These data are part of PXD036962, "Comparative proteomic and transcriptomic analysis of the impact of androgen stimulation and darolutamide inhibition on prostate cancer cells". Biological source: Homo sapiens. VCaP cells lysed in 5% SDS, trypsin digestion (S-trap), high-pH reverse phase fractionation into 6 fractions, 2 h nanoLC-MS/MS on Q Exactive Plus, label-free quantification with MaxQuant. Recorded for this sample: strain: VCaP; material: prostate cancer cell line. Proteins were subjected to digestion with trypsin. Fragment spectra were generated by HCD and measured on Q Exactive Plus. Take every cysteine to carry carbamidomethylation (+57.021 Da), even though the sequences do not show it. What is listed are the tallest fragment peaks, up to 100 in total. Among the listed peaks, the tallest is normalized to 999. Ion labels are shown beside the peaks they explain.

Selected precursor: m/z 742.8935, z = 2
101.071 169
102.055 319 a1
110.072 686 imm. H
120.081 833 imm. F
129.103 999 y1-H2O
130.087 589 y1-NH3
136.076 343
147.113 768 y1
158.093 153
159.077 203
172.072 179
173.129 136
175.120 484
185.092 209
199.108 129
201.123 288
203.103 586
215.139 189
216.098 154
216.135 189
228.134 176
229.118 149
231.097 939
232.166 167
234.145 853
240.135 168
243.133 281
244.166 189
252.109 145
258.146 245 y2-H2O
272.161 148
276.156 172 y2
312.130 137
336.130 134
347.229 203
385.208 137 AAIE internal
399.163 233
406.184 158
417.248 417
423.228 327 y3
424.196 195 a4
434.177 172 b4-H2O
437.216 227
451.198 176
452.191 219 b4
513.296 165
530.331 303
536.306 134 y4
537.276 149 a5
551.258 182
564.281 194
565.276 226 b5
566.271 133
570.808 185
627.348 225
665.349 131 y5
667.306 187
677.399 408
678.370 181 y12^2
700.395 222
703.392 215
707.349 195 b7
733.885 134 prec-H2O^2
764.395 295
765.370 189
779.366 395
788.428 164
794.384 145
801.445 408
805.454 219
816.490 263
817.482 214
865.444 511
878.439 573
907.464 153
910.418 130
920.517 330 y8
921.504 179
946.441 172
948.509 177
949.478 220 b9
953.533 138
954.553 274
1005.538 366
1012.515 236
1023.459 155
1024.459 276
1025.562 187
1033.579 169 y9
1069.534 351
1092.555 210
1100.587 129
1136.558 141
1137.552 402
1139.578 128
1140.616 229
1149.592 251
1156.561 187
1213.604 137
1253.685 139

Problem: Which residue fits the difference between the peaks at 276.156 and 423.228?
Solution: Measured gap 147.072 versus residue mass 147.068: a match to phenylalanine (F).

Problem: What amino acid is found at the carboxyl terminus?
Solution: Lysine, written K.

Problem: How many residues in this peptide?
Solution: A total of 13 residues.

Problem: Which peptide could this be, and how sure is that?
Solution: EANHLAAIEIFEK
Conf.: secure, 99%
Other candidates: none found

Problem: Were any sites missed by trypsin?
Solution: The peptide contains none.

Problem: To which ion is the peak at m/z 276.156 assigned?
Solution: Assignment for m/z 276.156: y2, i.e. the last 2 residues (EK), charge 1+.

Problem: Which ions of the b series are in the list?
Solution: b4, b5, b7 and b9.

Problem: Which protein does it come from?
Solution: NEDD4-binding protein 2 (N4BP2, Q86UW6), residues 1668 to 1680.